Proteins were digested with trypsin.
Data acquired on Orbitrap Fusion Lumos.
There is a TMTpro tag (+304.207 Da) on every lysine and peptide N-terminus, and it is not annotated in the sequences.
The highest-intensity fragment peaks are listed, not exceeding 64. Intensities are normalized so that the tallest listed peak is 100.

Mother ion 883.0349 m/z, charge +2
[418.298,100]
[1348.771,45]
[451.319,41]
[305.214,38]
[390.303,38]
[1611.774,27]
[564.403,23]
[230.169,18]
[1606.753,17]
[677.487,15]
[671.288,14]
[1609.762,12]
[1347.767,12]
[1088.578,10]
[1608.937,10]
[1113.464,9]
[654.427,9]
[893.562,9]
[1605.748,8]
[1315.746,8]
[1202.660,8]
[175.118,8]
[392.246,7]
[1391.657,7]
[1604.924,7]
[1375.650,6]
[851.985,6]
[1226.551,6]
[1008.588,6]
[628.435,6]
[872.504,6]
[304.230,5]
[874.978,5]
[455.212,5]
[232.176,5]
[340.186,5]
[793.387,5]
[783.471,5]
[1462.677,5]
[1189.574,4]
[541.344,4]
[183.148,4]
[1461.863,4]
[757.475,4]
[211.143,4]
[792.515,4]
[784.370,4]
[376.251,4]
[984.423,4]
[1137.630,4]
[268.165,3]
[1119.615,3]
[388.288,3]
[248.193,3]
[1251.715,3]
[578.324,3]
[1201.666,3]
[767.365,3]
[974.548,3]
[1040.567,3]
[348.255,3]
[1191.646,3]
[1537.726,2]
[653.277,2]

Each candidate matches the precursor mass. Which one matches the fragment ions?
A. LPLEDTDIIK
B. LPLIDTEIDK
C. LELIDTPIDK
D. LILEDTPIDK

(A)

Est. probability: 99%
Fragment ions:
- internal-PL-CO, 183.15
- internal-PL, 211.14
- intact tag, 305.21
- internal-PLE, 340.19
- a1, 390.30
- b1, 418.30
- y1, 451.32
- internal-PLED, 455.21
- y2, 564.40
- b3, 628.44
- internal-PLEDTD, 671.29
- y3, 677.49
- b4, 757.48
- y4, 792.52
- b5, 872.50
- y5, 893.56
- y6, 1008.59
- b7, 1088.58
- y7-H2O, 1119.62
- y7, 1137.63
- b8, 1201.67
- y9, 1347.77